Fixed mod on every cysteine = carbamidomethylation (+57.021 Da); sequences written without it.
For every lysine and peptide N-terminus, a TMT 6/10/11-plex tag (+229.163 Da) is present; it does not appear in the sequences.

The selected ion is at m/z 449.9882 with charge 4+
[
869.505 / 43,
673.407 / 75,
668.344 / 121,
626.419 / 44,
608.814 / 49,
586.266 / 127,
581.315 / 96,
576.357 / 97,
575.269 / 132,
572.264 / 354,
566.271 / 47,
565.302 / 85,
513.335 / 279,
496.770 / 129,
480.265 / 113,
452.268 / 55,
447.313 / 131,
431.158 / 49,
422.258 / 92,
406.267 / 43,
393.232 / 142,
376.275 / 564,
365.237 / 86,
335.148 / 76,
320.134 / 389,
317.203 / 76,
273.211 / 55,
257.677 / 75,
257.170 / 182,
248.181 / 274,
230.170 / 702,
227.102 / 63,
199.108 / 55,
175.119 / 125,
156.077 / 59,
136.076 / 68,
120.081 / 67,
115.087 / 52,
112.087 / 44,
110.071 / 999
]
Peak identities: {"imm(H)": 110.071, "imm(Y)": 136.076, "whole tag": 230.170, "y2^2+": 257.170, "b1": 317.203, "y1": 376.275, "a2": 452.268, "b2": 480.265, "y6^2+": 496.770, "y2": 513.335, "y7^2+": 565.302, "b3": 581.315, "b8^2+": 586.266, "y8^2+": 608.814, "y3": 626.419, "b4": 668.344}
Possible peptides: {"SYTSHTNEIHK plus a sodium ion in place of a proton (+21.982 Da), site not determined": "fairly high"}
From protein: Complement component C7 (C7, P10643) | Observed mass: 1795.924 Da

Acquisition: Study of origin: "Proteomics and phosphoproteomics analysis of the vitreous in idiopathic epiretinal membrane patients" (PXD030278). Source species: Homo sapiens. Sample details: material: vitreous humor. Cleaved with trypsin. The mass spectrometer used was Orbitrap Exploris 480, with HCD as the fragmentation method.